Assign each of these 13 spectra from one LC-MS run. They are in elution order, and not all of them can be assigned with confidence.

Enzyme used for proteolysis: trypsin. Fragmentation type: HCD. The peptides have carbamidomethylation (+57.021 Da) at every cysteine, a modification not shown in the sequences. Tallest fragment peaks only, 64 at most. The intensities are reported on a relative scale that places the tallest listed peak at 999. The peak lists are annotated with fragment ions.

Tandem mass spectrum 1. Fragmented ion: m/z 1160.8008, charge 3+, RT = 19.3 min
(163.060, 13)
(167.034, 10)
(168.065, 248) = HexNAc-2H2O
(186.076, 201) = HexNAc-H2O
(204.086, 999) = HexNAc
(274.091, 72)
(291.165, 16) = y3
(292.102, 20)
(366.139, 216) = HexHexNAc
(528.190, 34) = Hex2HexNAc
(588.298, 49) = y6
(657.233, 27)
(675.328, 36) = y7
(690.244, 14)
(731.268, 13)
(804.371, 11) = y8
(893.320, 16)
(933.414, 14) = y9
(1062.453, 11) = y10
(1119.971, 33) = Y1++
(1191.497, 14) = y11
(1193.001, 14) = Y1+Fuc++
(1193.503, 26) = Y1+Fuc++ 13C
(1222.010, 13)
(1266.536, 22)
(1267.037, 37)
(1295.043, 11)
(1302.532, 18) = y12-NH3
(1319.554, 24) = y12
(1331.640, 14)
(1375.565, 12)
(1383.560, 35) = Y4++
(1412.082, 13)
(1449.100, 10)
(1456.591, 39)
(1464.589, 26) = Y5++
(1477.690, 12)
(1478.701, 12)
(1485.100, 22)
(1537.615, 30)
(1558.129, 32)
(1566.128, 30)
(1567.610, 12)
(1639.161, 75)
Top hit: ENGTDTVQEEEESPAEGSK, glycosylated (about 1445 Da of glycan, composition uncertain)
Probability correct: 90%
Alternatives: none

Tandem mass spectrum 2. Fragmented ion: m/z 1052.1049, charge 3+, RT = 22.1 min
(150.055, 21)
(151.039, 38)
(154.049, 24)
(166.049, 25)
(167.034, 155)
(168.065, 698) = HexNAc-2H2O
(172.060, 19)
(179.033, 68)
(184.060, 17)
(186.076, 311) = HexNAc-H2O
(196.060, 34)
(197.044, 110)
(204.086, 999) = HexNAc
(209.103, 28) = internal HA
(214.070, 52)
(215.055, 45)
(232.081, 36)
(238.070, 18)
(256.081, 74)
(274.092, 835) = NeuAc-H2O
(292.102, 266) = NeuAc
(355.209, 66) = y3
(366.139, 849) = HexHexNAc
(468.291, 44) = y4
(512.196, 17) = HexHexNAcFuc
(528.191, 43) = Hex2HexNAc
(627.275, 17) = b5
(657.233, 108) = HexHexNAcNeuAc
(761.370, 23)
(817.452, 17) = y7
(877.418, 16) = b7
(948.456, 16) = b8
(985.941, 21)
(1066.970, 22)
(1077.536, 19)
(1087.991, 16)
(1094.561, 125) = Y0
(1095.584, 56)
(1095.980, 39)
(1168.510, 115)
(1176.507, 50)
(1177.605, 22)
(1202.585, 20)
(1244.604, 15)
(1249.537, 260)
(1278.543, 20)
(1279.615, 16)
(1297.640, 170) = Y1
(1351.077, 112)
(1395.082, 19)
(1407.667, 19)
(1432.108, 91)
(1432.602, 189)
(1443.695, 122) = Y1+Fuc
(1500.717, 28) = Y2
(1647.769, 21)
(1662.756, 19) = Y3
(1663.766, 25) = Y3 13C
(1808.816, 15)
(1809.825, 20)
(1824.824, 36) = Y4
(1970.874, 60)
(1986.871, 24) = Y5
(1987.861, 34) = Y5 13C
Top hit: N[Glycan:HexNAc4Hex5Fuc1NeuAc1]YSYVIHAK
Probability correct: 90%
Alternatives: none
Elemental formula: C130H204N18O71

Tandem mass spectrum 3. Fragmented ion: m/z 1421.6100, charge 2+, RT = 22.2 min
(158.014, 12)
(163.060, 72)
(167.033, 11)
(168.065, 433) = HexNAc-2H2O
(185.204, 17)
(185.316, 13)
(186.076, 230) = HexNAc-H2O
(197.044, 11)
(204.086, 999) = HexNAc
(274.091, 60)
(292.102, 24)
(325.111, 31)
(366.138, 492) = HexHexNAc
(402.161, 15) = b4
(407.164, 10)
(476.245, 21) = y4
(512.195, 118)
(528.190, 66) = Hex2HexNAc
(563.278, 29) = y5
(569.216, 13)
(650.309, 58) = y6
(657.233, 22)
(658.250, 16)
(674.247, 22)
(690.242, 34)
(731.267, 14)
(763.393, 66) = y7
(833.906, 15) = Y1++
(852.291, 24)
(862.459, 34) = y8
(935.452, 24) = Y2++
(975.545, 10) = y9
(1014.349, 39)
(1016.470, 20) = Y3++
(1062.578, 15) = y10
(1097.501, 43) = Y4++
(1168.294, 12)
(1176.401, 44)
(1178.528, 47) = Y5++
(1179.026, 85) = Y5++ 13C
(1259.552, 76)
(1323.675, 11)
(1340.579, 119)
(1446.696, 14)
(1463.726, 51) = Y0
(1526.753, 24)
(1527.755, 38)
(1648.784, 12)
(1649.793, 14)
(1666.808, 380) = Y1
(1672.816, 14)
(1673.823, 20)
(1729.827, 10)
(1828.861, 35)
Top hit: SENASLVLSSSNQK plus an N-glycan near 1378 Da; its composition is open
Probability correct: 90%
Alternatives: none

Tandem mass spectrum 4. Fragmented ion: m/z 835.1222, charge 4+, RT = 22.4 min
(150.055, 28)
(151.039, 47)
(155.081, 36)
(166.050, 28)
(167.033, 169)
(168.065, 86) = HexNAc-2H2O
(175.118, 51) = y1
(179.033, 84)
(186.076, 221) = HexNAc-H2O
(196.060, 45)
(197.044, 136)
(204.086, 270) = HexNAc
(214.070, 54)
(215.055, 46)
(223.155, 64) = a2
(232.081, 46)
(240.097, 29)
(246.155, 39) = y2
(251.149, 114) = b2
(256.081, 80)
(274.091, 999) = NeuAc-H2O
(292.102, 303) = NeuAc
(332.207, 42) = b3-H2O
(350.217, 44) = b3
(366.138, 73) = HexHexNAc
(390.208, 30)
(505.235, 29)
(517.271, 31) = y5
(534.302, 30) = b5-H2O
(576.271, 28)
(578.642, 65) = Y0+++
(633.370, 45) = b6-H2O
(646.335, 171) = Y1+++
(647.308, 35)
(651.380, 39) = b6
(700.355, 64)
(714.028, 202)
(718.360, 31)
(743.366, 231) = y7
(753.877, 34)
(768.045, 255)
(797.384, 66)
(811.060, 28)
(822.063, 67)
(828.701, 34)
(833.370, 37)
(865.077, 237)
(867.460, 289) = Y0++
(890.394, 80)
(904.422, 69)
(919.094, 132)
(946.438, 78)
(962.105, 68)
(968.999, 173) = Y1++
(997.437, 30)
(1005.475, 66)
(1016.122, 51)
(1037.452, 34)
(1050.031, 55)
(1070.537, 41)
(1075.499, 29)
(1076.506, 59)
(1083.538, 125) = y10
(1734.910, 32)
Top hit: HLVTTVPKDPEAAEAR, carrying O-linked sugar of composition HexNAc2Hex2NeuAc3 (+1603.551 Da) at an undetermined site
Probability correct: 90%
Alternatives: none

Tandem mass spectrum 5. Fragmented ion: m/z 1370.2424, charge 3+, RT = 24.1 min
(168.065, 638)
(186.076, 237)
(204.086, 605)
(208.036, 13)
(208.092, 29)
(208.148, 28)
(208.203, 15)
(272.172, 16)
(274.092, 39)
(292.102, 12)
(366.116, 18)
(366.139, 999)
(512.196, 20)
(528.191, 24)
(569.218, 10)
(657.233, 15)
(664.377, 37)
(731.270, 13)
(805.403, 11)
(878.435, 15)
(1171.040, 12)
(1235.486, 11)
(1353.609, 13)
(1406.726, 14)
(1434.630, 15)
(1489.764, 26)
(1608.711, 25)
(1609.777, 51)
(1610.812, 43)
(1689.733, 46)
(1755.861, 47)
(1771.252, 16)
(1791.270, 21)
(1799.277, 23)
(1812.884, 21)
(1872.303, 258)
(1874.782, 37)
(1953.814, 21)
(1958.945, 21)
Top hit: no reliable match

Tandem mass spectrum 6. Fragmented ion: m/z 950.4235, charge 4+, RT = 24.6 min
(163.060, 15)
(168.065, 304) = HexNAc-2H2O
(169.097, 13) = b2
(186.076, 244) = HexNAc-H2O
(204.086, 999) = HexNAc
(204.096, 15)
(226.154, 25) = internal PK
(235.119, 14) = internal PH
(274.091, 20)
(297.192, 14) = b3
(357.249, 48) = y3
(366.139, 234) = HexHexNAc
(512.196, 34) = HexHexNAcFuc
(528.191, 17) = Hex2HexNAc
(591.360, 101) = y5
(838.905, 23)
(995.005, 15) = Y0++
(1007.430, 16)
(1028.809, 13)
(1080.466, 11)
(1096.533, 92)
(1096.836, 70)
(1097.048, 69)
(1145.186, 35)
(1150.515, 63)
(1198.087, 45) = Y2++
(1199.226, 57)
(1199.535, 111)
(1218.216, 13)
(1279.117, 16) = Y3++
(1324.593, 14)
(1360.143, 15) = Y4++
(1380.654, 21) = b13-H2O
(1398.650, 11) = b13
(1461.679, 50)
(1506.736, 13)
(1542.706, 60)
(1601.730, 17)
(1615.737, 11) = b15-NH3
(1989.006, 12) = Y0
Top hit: APKPVEMVEN[Glycan:HexNAc5Hex4Fuc1]STDPHPIK
Probability correct: 90%
Alternatives: none
Elemental formula: C157H256N28O77S

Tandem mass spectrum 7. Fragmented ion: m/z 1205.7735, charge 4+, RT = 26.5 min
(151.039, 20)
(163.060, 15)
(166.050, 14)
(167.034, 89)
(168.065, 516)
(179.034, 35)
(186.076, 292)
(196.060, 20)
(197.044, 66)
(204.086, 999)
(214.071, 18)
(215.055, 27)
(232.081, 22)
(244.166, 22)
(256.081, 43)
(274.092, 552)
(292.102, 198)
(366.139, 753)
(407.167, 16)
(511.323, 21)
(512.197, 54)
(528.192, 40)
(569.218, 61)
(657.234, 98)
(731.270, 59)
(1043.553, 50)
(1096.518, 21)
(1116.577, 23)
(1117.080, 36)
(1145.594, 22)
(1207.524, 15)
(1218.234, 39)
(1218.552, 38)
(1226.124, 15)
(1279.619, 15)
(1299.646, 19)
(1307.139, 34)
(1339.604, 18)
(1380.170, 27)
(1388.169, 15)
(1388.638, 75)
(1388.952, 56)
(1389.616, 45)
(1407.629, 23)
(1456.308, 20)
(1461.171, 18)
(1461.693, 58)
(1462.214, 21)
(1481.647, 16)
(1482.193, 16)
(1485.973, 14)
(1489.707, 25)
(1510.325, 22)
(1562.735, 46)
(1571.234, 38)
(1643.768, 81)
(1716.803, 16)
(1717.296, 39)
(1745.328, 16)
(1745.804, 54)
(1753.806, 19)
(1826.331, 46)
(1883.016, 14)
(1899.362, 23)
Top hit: unidentified

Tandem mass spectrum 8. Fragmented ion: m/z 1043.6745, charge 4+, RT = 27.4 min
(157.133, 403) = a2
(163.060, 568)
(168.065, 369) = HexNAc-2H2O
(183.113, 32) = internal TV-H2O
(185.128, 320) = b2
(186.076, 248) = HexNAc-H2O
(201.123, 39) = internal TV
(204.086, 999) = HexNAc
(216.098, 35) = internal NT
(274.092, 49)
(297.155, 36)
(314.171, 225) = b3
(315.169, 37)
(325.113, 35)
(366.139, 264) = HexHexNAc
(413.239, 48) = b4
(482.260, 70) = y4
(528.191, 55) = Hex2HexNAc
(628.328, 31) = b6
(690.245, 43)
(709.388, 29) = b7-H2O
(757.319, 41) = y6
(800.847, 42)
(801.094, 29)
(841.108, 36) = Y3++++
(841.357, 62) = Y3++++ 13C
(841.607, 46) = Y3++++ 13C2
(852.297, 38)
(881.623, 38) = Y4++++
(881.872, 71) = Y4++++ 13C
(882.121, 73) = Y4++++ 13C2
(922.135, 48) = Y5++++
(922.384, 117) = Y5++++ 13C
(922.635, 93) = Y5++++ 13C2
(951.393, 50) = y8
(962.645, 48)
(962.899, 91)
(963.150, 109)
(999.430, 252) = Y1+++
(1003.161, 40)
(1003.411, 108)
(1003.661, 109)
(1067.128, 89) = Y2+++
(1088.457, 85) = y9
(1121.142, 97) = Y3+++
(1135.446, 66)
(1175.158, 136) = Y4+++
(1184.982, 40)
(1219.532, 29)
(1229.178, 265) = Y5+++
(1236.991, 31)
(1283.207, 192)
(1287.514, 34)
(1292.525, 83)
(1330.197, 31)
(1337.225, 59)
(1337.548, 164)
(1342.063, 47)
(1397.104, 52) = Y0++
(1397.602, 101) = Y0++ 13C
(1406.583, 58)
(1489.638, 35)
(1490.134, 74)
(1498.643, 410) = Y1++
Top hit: ALEVNTVTCQLN[Glycan:HexNAc2Hex6]CSDHGHCDSFTK
Probability correct: 90%
Alternatives: none
Elemental formula: C165H263N37O82S3

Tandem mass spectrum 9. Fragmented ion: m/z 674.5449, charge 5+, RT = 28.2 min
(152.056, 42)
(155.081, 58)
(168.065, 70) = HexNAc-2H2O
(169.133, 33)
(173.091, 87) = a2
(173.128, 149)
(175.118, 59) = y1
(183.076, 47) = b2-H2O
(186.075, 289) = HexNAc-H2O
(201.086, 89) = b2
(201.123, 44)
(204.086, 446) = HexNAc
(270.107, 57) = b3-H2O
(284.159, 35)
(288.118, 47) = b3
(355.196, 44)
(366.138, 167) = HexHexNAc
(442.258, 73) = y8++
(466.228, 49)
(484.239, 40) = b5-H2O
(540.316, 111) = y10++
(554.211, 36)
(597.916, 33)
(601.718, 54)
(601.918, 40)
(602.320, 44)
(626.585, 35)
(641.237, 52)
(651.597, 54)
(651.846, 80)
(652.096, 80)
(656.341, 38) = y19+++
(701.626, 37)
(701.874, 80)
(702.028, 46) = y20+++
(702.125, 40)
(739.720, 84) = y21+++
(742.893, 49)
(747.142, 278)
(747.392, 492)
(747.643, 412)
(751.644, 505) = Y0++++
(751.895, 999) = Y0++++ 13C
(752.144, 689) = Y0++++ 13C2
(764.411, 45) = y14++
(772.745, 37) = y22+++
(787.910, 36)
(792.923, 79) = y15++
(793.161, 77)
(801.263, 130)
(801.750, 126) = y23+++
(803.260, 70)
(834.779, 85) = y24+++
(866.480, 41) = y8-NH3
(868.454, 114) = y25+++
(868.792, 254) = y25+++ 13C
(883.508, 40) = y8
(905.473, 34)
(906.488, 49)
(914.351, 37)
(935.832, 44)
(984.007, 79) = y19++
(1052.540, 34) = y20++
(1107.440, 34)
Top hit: EASITVSVLHGTHSGPSYTPVPGSTRPIR + O-linked sugar of composition HexNAc1Hex1 (+365.132 Da) (site open)
Probability correct: 90%
Alternatives: none

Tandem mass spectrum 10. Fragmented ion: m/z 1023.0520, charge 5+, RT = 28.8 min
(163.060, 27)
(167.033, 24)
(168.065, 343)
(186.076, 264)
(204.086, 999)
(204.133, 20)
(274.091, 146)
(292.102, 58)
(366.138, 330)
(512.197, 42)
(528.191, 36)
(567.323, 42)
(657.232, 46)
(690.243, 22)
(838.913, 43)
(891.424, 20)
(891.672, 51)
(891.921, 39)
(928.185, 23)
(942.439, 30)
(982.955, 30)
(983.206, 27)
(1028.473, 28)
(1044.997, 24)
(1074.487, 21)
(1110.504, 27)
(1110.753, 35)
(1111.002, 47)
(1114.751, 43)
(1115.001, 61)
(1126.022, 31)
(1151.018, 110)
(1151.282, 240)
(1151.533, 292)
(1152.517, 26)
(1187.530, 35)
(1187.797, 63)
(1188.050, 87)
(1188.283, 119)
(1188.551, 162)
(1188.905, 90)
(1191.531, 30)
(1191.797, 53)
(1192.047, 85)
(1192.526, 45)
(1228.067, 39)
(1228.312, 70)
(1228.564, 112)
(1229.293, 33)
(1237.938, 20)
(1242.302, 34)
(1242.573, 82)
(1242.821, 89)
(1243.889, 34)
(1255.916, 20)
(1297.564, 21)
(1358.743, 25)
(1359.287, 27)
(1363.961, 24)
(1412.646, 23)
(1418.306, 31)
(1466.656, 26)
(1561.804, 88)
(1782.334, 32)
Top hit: unassigned

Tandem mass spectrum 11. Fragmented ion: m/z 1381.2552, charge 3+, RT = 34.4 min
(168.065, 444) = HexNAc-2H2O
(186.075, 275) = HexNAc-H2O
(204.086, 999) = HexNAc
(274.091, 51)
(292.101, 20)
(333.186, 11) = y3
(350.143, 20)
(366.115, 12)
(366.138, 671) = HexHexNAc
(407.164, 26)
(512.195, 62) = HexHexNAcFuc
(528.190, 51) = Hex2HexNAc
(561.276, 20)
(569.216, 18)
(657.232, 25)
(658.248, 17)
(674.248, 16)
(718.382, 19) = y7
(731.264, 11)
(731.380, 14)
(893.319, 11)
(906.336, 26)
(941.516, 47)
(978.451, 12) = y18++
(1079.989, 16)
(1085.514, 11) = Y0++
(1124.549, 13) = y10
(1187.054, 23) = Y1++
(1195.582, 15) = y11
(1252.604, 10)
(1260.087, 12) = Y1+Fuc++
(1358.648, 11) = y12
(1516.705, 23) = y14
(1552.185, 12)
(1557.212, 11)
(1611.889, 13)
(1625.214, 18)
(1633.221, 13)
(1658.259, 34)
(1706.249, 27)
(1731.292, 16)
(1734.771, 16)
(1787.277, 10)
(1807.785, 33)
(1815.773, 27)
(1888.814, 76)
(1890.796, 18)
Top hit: ITPNNNGTYACFVSNLATGR plus an N-glycan near 1972 Da; its composition is open
Probability correct: 90%
Alternatives: none

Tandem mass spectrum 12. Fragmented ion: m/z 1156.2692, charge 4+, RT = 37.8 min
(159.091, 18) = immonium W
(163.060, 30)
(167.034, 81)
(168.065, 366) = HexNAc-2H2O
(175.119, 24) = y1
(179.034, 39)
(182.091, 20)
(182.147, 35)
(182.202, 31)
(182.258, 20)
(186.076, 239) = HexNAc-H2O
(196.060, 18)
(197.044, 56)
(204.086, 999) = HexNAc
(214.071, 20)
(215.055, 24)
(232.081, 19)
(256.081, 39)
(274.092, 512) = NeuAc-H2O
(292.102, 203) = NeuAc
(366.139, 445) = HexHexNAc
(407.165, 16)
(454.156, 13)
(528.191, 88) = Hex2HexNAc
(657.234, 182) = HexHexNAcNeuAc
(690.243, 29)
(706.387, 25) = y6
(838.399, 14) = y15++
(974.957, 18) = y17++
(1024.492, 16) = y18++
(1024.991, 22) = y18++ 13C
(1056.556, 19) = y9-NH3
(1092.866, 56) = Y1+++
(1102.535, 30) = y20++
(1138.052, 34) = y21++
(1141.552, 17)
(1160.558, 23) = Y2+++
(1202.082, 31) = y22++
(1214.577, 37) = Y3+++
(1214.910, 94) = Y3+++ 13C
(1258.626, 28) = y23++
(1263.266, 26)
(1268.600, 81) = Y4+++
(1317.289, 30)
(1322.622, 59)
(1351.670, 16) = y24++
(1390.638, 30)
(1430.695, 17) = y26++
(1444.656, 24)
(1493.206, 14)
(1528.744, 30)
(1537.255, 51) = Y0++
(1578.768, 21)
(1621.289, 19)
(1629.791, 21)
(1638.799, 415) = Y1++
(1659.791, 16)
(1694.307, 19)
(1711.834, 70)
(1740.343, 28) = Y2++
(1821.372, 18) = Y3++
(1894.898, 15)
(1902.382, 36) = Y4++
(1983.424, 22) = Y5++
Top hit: VNGTWLQAGVVSWGEGCAQPNRPGIYTR with an N-glycan of about 1549 Da, composition not settled
Probability correct: 90%
Alternatives: none

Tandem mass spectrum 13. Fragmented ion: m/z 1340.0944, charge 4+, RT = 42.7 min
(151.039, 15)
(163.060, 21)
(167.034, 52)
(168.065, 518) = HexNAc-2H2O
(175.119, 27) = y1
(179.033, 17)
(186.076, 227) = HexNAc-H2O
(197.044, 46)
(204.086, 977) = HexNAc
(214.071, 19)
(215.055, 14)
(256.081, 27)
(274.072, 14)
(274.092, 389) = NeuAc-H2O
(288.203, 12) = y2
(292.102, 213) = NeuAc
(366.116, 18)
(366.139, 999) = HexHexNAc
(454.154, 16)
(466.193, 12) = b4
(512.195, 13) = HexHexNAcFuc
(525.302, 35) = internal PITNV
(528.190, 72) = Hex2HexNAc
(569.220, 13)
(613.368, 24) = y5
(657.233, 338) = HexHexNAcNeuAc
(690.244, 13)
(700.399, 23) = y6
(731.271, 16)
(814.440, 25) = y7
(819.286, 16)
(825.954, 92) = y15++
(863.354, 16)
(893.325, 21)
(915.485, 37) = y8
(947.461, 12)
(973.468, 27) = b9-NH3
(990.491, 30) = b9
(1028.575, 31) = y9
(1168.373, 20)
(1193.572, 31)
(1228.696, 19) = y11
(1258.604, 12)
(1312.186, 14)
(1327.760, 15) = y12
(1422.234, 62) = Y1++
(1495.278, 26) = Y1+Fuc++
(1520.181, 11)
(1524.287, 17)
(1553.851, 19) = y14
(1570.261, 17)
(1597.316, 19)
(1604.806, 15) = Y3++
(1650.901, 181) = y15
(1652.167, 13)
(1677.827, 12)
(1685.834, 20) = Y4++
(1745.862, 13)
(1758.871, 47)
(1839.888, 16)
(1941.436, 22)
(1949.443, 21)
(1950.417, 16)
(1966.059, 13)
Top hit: SN[Glycan:HexNAc5Hex6Fuc1NeuAc2]YTPITNVPPEVTVLTNSPVELR isolated at M+1
Probability correct: 90%
Alternatives: none
Elemental formula: C221H359N37O114